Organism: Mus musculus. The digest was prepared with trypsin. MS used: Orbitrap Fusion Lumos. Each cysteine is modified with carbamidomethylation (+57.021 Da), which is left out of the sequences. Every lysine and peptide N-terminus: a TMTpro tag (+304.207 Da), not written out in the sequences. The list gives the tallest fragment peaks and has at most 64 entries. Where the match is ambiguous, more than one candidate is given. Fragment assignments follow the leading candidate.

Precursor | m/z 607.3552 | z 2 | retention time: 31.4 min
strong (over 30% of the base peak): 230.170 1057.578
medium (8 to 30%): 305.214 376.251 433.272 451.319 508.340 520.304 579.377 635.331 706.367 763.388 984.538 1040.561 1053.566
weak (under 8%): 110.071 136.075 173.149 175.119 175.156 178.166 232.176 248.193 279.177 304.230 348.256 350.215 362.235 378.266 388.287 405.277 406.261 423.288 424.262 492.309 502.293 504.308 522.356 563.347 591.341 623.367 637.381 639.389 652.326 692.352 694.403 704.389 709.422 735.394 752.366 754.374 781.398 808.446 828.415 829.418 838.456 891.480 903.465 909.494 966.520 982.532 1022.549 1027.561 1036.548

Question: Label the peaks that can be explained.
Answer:
451.32 y1
522.36 y2
579.38 y3
694.40 y4
838.46 y6
376.25 b1
433.27 b2
520.30 b3
635.33 b4
692.35 b5
763.39 b6
502.29 b3-H2O
348.26 a1
405.28 a2
492.31 a3
735.39 a6
305.21 intact tag

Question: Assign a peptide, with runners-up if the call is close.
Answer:
1. AGSDGAK 99%

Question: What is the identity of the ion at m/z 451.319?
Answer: m/z 451.319 is y1: the last residue (K), charge 1+.